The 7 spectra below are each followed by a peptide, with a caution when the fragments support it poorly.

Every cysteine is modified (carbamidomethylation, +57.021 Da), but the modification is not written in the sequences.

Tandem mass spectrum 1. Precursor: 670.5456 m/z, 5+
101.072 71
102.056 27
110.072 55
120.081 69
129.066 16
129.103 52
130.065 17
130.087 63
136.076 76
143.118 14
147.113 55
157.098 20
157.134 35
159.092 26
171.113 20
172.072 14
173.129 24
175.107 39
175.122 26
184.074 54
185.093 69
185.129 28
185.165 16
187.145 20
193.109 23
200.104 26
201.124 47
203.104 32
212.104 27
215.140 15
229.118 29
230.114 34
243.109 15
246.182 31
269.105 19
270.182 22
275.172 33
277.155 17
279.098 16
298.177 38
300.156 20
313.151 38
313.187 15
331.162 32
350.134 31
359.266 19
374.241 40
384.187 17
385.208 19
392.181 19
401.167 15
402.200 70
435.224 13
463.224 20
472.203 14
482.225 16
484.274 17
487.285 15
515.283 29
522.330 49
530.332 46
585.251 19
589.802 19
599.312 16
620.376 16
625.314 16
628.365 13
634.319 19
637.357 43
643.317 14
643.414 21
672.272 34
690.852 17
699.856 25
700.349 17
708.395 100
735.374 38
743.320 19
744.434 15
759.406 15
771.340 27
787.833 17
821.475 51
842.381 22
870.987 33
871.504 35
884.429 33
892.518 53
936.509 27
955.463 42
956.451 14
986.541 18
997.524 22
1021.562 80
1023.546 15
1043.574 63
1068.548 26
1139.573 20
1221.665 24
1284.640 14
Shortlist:
* TTQAILVAHYGENAVAGN[Deamidated]STQTVEALADYLVK	weak, 40%
* TTQAILVAHYGENAVAGNSTQTVEALADYLVK via the M+1 peak	weak, 40%
* TTQAILVAHYGENAVAGNSTQ[Deamidated]TVEALADYLVK	very weak, 10%
Protein: Profilin (NCU06397, V5IQ46); Protein's organism: Neurospora crassa; Observed mass: 3347.692 Da
Fragment matches (top candidate): [(708.40, "y(6)+"), (1021.56, "y(9)+"), (136.08, "imm. Y"), (101.07, "imm. Q"), (402.20, "b(4)+"), (185.09, "b(2)-H2O+"), (130.09, "y(1)-NH3+"), (110.07, "imm. H"), (147.11, "y(1)+"), (892.52, "y(8)+"), (129.10, "y(1)-H2O+"), (821.48, "y(7)+"), (522.33, "y(4)+"), (637.36, "y(5)+"), (175.11, "a(2)+"), (313.15, "b(3)-H2O+"), (735.37, "b(14)++"), (203.10, "b(2)+"), (331.16, "b(3)+"), (246.18, "y(2)+"), (350.13, "internal-YGE"), (515.28, "b(5)+"), (102.06, "imm. E"), (699.86, "b(13)++"), (1221.67, "y(11)+"), (300.16, "internal-VEA"), (392.18, "internal-DYL"), (359.27, "y(3)+"), (634.32, "b(12)-NH3++"), (385.21, "internal-EALA"), (384.19, "b(4)-H2O+"), (690.85, "b(13)-H2O++"), (487.29, "a(5)+"), (313.19, "internal-QAI"), (628.37, "b(6)+")]

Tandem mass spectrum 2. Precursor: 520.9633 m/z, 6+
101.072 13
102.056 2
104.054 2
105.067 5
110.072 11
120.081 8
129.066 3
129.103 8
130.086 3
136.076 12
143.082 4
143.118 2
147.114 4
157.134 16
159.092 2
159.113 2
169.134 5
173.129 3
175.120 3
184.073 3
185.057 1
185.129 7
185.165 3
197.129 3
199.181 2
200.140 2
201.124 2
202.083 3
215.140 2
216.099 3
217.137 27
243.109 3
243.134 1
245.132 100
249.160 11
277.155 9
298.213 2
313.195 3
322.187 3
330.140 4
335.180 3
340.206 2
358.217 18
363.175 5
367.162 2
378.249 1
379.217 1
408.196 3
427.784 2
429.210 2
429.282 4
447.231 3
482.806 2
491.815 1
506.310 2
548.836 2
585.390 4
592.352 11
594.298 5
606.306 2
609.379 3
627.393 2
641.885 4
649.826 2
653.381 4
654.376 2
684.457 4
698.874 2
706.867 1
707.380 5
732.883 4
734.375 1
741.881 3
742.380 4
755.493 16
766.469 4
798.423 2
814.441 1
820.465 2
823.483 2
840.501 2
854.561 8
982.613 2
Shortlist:
* ALLAHFLGKEEADSLQIVSNQVAVRPGKK via the M+2 peak	very strong, 98%
Mods: none; Formula: C139H232N40O41; Protein: Phosphoserine phosphatase (NCU06554, Q1K8F2); Protein's organism: Neurospora crassa; Observed mass: 3119.736 Da (M+2 peak)
Fragment matches: [(157.13, "a(2)+"), (755.49, "y(7)+"), (101.07, "imm. Q"), (110.07, "imm. H"), (592.35, "y(11)++"), (129.10, "y(1)-H2O+"), (854.56, "y(8)+"), (120.08, "imm. F"), (185.13, "b(2)+"), (330.14, "internal-SNQ"), (684.46, "y(6)+"), (766.47, "b(7)+"), (641.89, "y(12)++"), (429.28, "y(4)+"), (147.11, "y(1)+"), (585.39, "y(5)+"), (653.38, "b(6)+"), (732.88, "b(14)-H2O++"), (742.38, "b(14)++ M+1"), (130.09, "y(1)-NH3+"), (741.88, "b(14)++"), (322.19, "internal-LAH"), (427.78, "y(8)++"), (102.06, "imm. E"), (298.21, "b(3)+"), (429.21, "internal-VSNQ"), (506.31, "b(5)+"), (982.61, "y(9)+"), (823.48, "b(8)+"), (798.42, "b(15)++"), (548.84, "y(10)++"), (491.82, "y(9)++"), (378.25, "y(7)++")]

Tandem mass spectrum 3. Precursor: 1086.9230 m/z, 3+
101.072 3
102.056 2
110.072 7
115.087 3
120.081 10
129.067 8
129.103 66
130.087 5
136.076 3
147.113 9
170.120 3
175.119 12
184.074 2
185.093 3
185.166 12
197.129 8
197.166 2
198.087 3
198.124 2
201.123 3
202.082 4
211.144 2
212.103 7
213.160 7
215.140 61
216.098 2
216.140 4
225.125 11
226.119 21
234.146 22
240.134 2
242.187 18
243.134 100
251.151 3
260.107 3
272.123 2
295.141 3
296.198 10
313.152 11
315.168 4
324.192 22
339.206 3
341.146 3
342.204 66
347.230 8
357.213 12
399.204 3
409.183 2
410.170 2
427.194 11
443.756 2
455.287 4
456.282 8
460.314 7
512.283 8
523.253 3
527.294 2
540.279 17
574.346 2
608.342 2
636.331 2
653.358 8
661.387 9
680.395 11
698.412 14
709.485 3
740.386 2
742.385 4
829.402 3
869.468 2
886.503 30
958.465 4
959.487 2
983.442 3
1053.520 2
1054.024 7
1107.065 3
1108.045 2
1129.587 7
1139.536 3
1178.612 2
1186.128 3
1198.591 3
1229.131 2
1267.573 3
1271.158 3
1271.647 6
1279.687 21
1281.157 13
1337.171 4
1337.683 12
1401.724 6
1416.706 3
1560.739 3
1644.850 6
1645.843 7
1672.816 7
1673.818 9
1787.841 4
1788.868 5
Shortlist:
* EIVIKDPSSSNLRPIMN[Deamidated]FSQLPQSNLISK via the M+2 peak	weak, 50%
* EIVIKDPSSSN[Deamidated]LRPIMNFSQLPQSNLISK via the M+2 peak	very weak, 20%
* EIVIKDPSSSNLRPIMNFSQ[Deamidated]LPQSNLISK via the M+2 peak	very weak, 10%
* EIVIKDPSSSNLRPIMNFSQLPQSNLISK via the M+3 peak	very weak, 5%
Protein: ATP-dependent RNA helicase dbp-3 (dbp-3, Q7S5R1); Protein's organism: Neurospora crassa; Observed mass: 3257.747 Da (M+2 peak)
Fragment matches (top candidate): [(243.13, "b(2)+"), (129.10, "y(1)-H2O+"), (342.20, "b(3)+"), (215.14, "a(2)+"), (886.50, "y(8)+"), (234.15, "y(2)+"), (324.19, "b(3)-H2O+"), (226.12, "internal-PQ"), (242.19, "internal-IK"), (540.28, "internal-PQSNL"), (698.41, "b(6)+"), (1337.68, "y(24)++"), (357.21, "internal-IKD"), (185.17, "internal-IV-CO"), (225.13, "b(2)-H2O+"), (313.15, "internal-PQS"), (427.19, "internal-PQSN"), (680.40, "b(6)-H2O+"), (120.08, "imm. F"), (661.39, "y(6)+"), (147.11, "y(1)+"), (347.23, "y(3)+"), (456.28, "internal-VIKD"), (213.16, "internal-IV"), (460.31, "y(4)+"), (1129.59, "b(20)++"), (1401.72, "y(25)++"), (1271.65, "y(23)-NH3++"), (130.09, "y(1)-NH3+"), (455.29, "b(4)+"), (202.08, "internal-SN"), (315.17, "internal-SNL"), (339.21, "internal-QLP"), (295.14, "internal-PQS-H2O"), (101.07, "imm. Q"), (201.12, "internal-IS"), (198.09, "internal-SQ-H2O"), (1271.16, "y(23)-H2O++"), (185.09, "internal-PS"), (1186.13, "b(21)++"), (216.10, "internal-SQ"), (184.07, "internal-SN-H2O"), (869.47, "y(8)-NH3+"), (272.12, "internal-PSS"), (198.12, "internal-PQ-CO"), (443.76, "y(8)++"), (102.06, "a(1)+"), (211.14, "internal-PI")]

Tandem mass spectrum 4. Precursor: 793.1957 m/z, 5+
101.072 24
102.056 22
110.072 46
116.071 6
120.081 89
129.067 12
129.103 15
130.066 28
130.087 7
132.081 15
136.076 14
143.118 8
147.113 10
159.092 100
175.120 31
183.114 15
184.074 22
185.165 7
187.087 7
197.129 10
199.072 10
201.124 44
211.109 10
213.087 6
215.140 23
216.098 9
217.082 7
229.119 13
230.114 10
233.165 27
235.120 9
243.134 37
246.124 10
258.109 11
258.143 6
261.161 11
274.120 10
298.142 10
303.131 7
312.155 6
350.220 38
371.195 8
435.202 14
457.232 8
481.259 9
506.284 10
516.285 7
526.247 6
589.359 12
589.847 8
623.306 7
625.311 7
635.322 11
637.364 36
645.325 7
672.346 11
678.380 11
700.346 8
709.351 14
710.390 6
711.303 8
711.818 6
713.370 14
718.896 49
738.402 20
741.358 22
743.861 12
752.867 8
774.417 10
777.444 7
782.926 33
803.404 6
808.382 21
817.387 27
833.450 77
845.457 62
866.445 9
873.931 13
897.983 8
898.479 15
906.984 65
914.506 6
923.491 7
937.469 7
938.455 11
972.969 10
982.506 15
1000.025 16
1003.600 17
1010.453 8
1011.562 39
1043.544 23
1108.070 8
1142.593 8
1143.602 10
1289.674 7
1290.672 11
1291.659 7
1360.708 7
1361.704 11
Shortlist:
* VLHMSGLPHDTTQSELESWFTQYGGRPIAFWTLR via the M+1 peak	very strong, 99%
Mods: none; Formula: C181H266N48O51S; Protein: RNA binding protein (NCU06684, V5ILH6); Protein's organism: Neurospora crassa; Observed mass: 3960.942 Da (M+1 peak)
Fragment matches: [(159.09, "imm. W"), (120.08, "imm. F"), (833.45, "y(14)++"), (906.98, "y(15)++"), (718.90, "y(12)++"), (110.07, "imm. H"), (350.22, "b(3)+"), (243.13, "internal-EL"), (637.36, "y(11)++"), (782.93, "y(13)++"), (175.12, "y(1)+"), (817.39, "b(15)++"), (101.07, "imm. Q"), (215.14, "internal-TL"), (1043.54, "y(17)++"), (102.06, "imm. E"), (808.38, "b(15)-H2O++"), (738.40, "b(7)+"), (1000.03, "y(16)++"), (898.48, "y(15)-NH3++"), (435.20, "internal-WFT"), (709.35, "b(13)++"), (136.08, "imm. Y"), (873.93, "b(16)++"), (743.86, "b(14)-H2O++"), (938.46, "b(17)++"), (199.07, "internal-DT-H2O"), (972.97, "b(18)-H2O++"), (274.12, "internal-SW"), (774.42, "y(13)-NH3++"), (230.11, "internal-TQ"), (197.13, "internal-TL-H2O"), (246.12, "internal-SW-CO"), (235.12, "internal-PH"), (216.10, "internal-QS"), (481.26, "b(4)+"), (752.87, "b(14)++"), (1108.07, "y(18)++"), (897.98, "y(15)-H2O++"), (700.35, "b(13)-H2O++"), (625.31, "b(6)+"), (645.33, "b(12)++"), (185.17, "a(2)+"), (217.08, "internal-DT"), (710.39, "y(12)-NH3++")]

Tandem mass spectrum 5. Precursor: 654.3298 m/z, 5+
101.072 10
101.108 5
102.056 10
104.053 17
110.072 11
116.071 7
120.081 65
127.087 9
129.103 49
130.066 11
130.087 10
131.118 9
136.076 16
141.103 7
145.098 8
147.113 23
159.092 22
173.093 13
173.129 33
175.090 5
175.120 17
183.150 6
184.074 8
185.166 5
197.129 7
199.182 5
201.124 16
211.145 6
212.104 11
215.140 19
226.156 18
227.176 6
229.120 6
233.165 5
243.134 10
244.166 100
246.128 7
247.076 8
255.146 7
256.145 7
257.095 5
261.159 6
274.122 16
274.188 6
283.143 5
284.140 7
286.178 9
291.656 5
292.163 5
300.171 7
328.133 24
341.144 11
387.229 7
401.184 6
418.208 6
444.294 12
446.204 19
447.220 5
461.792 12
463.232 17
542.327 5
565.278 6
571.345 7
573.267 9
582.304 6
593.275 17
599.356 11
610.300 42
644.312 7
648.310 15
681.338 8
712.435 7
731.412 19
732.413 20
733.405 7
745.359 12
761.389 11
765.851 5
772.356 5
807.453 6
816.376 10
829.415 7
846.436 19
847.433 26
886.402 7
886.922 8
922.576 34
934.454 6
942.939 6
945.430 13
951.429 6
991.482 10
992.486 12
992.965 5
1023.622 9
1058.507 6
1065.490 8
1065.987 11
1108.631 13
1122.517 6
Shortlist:
* KYGNFAAGTEPWKEYGRPNDWNIDLVPK via the M+2 peak	moderate, 80%
* KYGNFAAGTEPWKEYGRPN[Deamidated]DWNIDLVPK via the M+1 peak	very weak, 5%
Protein: Rab GDP dissociation inhibitor (NCU05288, Q7S909); Protein's organism: Neurospora crassa; Observed mass: 3266.613 Da (M+2 peak)
Fragment matches (top candidate): [(244.17, "y(2)+"), (120.08, "imm. F"), (129.10, "y(1)-H2O+"), (610.30, "b(5)+"), (147.11, "y(1)+"), (159.09, "imm. W"), (446.20, "b(4)-NH3+"), (226.16, "y(2)-H2O+"), (463.23, "b(4)+"), (593.28, "b(5)-NH3+"), (136.08, "imm. Y"), (130.09, "y(1)-NH3+"), (102.06, "imm. E"), (286.18, "y(5)++"), (681.34, "b(6)+"), (571.35, "y(5)+"), (582.30, "a(5)+"), (292.16, "b(2)+"), (101.11, "a(1)+")]

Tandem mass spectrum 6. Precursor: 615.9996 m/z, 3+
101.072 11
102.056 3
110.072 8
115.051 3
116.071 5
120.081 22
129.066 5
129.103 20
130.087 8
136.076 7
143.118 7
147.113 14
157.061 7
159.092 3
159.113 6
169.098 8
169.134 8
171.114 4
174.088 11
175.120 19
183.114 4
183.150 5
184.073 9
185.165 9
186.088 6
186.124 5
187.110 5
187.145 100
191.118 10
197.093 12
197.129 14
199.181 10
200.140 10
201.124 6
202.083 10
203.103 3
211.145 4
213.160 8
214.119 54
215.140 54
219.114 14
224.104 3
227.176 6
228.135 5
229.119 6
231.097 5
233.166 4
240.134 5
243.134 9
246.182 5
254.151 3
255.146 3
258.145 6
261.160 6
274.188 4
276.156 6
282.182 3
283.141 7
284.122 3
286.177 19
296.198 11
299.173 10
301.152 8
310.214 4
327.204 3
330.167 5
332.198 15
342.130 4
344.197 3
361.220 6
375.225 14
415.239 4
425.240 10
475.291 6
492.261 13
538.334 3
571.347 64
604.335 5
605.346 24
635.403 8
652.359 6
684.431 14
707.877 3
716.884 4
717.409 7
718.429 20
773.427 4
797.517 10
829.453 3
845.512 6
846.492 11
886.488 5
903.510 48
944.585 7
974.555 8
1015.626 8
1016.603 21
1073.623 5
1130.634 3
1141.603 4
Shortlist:
* NSVLESE[Methyl]VEKLETQVK	very weak, 35%
Observed mass: 1844.977 Da
Fragment matches: [(129.10, "y(1)-H2O+"), (147.11, "y(1)+"), (174.09, "a(2)+"), (101.07, "imm. Q"), (202.08, "b(2)+"), (184.07, "b(2)-H2O+"), (974.56, "y(8)+"), (130.09, "y(1)-NH3+"), (301.15, "b(3)+"), (717.41, "y(6)+"), (283.14, "b(3)-H2O+"), (845.51, "y(7)+"), (652.36, "y(11)++"), (475.29, "y(4)+"), (246.18, "y(2)+"), (604.34, "y(5)+"), (1073.62, "y(9)+"), (773.43, "y(13)++"), (716.88, "y(12)++"), (284.12, "b(3)-NH3+"), (102.06, "imm. E"), (707.88, "y(12)-H2O++")]

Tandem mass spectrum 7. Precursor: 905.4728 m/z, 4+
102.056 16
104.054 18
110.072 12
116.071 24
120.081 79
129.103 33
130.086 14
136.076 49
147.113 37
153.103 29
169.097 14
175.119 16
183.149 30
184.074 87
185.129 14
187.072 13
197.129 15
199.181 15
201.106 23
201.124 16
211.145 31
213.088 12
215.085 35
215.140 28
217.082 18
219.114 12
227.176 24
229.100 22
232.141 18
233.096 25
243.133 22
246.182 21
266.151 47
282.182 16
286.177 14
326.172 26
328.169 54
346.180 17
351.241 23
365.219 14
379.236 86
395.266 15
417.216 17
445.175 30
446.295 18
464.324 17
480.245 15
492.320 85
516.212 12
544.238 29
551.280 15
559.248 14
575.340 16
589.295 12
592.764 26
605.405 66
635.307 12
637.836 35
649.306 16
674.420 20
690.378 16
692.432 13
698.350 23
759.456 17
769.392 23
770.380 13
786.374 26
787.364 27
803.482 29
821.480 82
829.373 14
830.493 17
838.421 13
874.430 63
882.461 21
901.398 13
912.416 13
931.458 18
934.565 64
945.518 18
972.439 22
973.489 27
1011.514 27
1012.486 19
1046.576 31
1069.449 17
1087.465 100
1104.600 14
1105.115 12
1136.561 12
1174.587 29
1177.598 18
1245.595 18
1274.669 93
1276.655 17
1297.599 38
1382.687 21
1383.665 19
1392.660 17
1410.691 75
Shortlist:
* ADDTRVEGQDPLIPPALLISEIPMTDAALETVVK via the M+1 peak	very strong, 99%
Mods: none; Formula: C159H265N39O54S; Protein: Phospho-2-dehydro-3-deoxyheptonate aldolase (aro-6, Q7S715); Protein's organism: Neurospora crassa; Observed mass: 3617.862 Da (M+1 peak)
Fragment matches: [(1087.47, "b(10)+"), (1274.67, "y(12)+"), (379.24, "internal-IPPA"), (492.32, "internal-PPALL"), (1410.69, "b(13)+"), (605.41, "internal-PPALLI"), (266.15, "internal-PPA"), (1297.60, "b(12)+"), (147.11, "y(1)+"), (637.84, "y(12)++"), (129.10, "y(1)-H2O+"), (1046.58, "y(10)+"), (445.18, "internal-PMTD"), (544.24, "b(10)++"), (215.14, "y(4)-NH3++"), (787.36, "b(7)+"), (326.17, "internal-DPL"), (592.76, "b(11)++"), (972.44, "b(9)+"), (246.18, "y(2)+"), (1382.69, "a(13)+"), (1177.60, "y(11)+"), (446.30, "y(4)+"), (104.05, "imm. M"), (945.52, "y(9)+"), (759.46, "y(7)+"), (1392.66, "b(13)-H2O+"), (830.49, "y(8)+"), (1069.45, "b(10)-H2O+"), (282.18, "internal-PAL"), (102.06, "imm. E"), (649.31, "b(12)++"), (575.34, "y(5)+"), (395.27, "internal-PALL"), (559.25, "b(5)+"), (130.09, "y(1)-NH3+"), (1104.60, "y(21)++"), (187.07, "b(2)+"), (838.42, "b(16)++"), (516.21, "internal-PMTDA")]

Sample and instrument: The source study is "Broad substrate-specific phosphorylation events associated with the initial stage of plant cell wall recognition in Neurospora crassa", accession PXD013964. Sample: Neurospora crassa. Enzymatic digestion was performed using trypsin. For these measurements the instrument was Q Exactive.